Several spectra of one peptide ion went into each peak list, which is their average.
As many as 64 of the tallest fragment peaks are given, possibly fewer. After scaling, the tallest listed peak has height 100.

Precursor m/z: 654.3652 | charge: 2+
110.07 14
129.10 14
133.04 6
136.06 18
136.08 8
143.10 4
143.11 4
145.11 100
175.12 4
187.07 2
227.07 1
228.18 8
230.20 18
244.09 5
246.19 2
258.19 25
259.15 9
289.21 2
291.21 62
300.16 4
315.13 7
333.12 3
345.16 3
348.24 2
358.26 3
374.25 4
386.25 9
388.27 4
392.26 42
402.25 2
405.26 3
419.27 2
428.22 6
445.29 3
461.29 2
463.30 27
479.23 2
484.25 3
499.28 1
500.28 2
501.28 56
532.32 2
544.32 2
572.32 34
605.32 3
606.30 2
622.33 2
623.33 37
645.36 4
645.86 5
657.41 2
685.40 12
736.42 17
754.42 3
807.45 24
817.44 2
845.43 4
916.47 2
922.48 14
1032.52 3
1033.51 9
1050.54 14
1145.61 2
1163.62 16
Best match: [iTRAQ4plex]-IQDALC[Carbamidomethyl]ATK[iTRAQ4plex] (very strong, 99%)
Mods: an iTRAQ 4-plex tag on the N-terminus, carbamidomethylation on C6 and an iTRAQ 4-plex tag on K9
Molecular formula: C50[13C]6H98N14[15N]2O17S
Calculated monoisotopic mass: 1306.7159 Da
Share of listed intensity explained: 81%
Bonds covered: 8 of 8
Ions assigned: immonium C(cam) = 133.04, intact tag = 145.11, int(DA) = 187.07, a1 = 230.20, int(QD) = 244.09, b1 = 258.19, y1 = 291.21, int(DAL) = 300.16, int(QDA) = 315.13, int(C[Carbamidomethyl]AT) = 333.12, int(ALC[Carbamidomethyl]) = 345.16, a2 = 358.26, y2-H2O = 374.25, b2 = 386.25, y2 = 392.26, int(QDAL) = 428.22, y3-H2O = 445.29, y3 = 463.30, b3-NH3 = 484.25, b3 = 501.28, a4 = 544.32, b4 = 572.32, y4-H2O = 605.32, y4-NH3 = 606.30, y4 = 623.33, precursor-H2O++ = 645.36, precursor-NH3++ = 645.86, a5 = 657.41, b5 = 685.40, y5 = 736.42, y6 = 807.45, a6 = 817.44, b6 = 845.43, b7 = 916.47, y7 = 922.48, y8-H2O = 1032.52, y8-NH3 = 1033.51, y8 = 1050.54

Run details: Source species: Plasmodium falciparum. Fragmentation was done with HCD.